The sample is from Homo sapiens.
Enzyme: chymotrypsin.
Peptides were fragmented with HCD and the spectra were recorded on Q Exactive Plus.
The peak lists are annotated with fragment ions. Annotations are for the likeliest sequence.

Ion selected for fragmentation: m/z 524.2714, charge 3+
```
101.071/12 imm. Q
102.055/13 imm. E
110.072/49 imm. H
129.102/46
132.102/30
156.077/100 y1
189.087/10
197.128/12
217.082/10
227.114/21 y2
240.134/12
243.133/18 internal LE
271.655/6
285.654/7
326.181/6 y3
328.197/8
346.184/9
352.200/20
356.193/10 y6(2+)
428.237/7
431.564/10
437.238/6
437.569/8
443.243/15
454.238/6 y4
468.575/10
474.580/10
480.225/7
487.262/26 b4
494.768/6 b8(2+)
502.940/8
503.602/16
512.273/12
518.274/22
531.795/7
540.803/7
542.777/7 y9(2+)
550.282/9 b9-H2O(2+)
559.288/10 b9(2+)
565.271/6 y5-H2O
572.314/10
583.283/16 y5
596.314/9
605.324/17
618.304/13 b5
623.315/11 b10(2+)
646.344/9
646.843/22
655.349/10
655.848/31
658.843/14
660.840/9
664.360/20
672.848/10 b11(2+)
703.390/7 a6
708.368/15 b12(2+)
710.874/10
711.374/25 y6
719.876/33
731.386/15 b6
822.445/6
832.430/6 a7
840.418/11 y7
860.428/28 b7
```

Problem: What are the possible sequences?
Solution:
1) RKSDMLEKEQVAH (confidence 99%)

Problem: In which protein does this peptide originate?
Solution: Serine/threonine-protein kinase 38-like (STK38L, Q9Y2H1), residues 122 to 134.